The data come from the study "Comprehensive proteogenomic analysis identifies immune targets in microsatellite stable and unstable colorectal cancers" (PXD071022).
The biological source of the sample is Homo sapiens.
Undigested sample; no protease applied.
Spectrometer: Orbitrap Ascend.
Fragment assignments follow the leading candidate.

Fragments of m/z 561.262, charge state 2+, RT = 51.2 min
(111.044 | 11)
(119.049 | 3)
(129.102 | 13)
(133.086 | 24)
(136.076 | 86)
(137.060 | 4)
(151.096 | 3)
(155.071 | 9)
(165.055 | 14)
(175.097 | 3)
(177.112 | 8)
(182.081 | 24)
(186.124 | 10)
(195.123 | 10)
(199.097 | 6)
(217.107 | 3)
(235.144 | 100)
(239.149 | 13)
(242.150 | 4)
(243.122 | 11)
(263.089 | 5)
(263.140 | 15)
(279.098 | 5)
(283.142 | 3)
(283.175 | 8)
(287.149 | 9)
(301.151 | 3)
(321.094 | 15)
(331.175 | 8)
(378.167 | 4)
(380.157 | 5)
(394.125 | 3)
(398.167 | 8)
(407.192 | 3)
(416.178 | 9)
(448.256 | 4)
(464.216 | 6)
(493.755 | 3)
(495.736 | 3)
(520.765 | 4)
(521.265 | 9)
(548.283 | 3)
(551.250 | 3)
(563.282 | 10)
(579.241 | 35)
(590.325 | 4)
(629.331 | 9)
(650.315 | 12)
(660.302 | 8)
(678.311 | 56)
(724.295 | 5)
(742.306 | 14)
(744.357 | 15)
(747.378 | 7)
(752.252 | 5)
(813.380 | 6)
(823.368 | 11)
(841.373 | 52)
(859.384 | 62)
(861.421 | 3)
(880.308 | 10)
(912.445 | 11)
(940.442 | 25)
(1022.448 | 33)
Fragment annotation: immonium Y = 136.076, y1 = 182.081, GK internal = 186.124, a2 = 235.144, b2 = 263.140, YD internal = 279.098, DGK internal = 301.151, b3 = 378.167, YDD internal = 394.125, DDGK internal = 416.178, GKYV internal = 448.256, DGKY internal = 464.216, y5 = 629.331, a6 = 650.315, b6-H2O = 660.302, b6 = 678.311, y6 = 744.357, a7 = 813.380, b7-H2O = 823.368, b7 = 841.373, y7 = 859.384, a8 = 912.445, b8 = 940.442, y8 = 1022.448
ID: VYDDGKYVY
Match probability: 99%
Mods: none | Theoretical neutral mass: 1120.5077 Da | Share of listed intensity explained: 64% | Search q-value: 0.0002 | Observed mass: 1120.509 Da | Order taken from the database: G5-K6